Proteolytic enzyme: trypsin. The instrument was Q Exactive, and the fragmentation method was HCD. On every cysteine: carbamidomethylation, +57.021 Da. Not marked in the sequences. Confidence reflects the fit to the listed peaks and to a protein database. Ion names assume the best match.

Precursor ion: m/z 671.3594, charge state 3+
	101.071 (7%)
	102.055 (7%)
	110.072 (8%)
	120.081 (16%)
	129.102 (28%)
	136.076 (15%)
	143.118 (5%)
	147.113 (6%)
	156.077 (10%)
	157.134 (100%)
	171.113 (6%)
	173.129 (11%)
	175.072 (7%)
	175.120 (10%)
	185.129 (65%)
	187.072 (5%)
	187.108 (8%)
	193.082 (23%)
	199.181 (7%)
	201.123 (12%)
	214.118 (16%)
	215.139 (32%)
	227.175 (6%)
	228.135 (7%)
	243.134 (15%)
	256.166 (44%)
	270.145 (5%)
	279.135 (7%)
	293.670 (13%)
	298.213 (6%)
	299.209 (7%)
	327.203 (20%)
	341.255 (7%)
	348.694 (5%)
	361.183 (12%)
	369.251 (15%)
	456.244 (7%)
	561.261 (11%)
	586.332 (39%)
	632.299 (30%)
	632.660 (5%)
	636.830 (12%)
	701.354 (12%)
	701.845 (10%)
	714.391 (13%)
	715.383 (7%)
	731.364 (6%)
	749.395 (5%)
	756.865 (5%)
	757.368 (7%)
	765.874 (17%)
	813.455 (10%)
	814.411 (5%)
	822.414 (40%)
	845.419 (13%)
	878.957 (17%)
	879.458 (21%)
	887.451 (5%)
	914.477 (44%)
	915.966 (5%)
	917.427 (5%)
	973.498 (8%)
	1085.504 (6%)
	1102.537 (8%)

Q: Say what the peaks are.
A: [(102.06, "Imm-E"), (143.12, "int. GI-CO"), (157.13, "a_2"), (171.11, "int. GI"), (175.12, "y_1"), (185.13, "b_2"), (187.07, "int. EG"), (199.18, "int. IL-CO"), (214.12, "int. NV"), (215.14, "int. LE-CO"), (227.18, "int. IL"), (243.13, "int. LE"), (256.17, "b_3"), (298.21, "int. IAI"), (341.26, "a_4"), (361.18, "y_3"), (369.25, "b_4"), (561.26, "y_5"), (632.30, "y_6"), (636.83, "y_12^2"), (701.35, "y_13^2"), (731.36, "y_7"), (756.87, "y_14-H2O^2"), (757.37, "y_14-NH3^2"), (765.87, "y_14^2"), (822.41, "y_15^2"), (845.42, "y_8"), (878.96, "y_16^2"), (879.46, "y_16^2 M+1"), (914.48, "y_17^2"), (973.50, "y_9")]

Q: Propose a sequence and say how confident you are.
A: AIAILEEGIEKNVAAEGER, firm

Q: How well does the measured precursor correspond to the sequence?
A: Taking 671.3601 as the calculated m/z, the error equals -1.1 ppm.

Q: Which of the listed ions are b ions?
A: b2, b3 and b4.

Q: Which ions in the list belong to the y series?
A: y1, y3, y5, y6, y7, y8, y9, y12, y13, y14, y15, y16 and y17.

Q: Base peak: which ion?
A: For m/z 157.134, the assignment is a_2: the first 2 residues (AI), charge 1+, minus CO.